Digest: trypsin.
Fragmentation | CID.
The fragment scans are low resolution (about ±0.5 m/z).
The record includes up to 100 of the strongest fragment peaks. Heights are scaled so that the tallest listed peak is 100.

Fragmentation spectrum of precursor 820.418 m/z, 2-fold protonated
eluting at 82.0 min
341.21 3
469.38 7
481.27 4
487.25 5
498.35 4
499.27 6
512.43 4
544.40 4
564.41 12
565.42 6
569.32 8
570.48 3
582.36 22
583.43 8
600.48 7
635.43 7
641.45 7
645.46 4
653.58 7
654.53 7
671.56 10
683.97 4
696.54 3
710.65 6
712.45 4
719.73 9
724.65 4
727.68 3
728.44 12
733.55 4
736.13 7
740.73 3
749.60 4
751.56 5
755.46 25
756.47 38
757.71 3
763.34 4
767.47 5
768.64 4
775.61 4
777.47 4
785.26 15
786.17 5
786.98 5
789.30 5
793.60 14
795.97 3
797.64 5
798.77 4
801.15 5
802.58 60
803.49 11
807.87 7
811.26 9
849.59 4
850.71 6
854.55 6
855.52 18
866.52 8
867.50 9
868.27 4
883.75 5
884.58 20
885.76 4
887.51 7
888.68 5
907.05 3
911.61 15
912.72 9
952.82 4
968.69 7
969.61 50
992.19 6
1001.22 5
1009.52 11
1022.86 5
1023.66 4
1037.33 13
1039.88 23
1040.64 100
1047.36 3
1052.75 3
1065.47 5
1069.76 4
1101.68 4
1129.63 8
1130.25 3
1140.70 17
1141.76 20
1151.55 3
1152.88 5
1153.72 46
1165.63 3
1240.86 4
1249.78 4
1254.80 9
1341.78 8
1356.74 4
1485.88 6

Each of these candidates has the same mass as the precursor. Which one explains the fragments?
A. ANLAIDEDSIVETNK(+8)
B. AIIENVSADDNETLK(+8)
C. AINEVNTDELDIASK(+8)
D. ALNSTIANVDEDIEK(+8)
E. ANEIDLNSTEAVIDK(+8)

Chosen: D (ALNSTIANVDEDIEK(+8)). b and y ions with a match: 9 for A, 7 for B, 7 for C, 17 for D and 3 for E.

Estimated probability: 99%
What each peak is:
b5-H2O: 469.38
y4: 512.43
b6-H2O: 582.36
b6: 600.48
y5: 641.45
b7-H2O: 653.58
b7-NH3: 654.53
b7 or y12++: 671.56
y13++: 728.44
y6: 756.47
b8-H2O: 767.47
y14++: 785.26
y7: 855.52
b9-H2O: 866.52
b9-NH3: 867.50
b9: 884.58
b9 13C: 885.76
y8: 969.61
y9: 1040.64
y10: 1153.72
y11: 1254.80
y12: 1341.78
b13: 1356.74
b14: 1485.88